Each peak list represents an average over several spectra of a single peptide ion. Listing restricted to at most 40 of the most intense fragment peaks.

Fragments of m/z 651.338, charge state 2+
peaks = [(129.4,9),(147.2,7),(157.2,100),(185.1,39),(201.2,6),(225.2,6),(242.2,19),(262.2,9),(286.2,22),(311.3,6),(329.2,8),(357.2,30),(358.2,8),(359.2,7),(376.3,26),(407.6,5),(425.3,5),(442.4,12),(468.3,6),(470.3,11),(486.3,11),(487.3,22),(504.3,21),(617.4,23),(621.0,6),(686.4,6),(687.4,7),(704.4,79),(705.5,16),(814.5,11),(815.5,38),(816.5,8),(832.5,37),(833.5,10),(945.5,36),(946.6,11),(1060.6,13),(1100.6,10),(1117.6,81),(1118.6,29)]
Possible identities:
1. ALGDLQSLQNDK, probability 99%
Mods: none | Formula: C54H92N16O21 | Intensity explained: 90%
Peak identities:
147.2 → y1
157.2 → a2
185.1 → b2
225.2 → b3-NH3
242.2 → b3
262.2 → y2
329.2 → a4
357.2 → b4
376.3 → y3
442.4 → a5
470.3 → b5
486.3 → y4-H2O
487.3 → y4-NH3
504.3 → y4
617.4 → y5
686.4 → y6-H2O
687.4 → y6-NH3
704.4 → y6
705.5 → y6 13C
814.5 → y7-H2O
815.5 → y7-NH3
816.5 → y7-NH3 13C
832.5 → y7
833.5 → y7 13C
945.5 → y8
946.6 → y8 13C
1060.6 → y9
1100.6 → y10-NH3
1117.6 → y10
1118.6 → y10 13C

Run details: Sample source (organism): Zea mays. Fragmentation by HCD. Fragment tolerance: 0.5 m/z.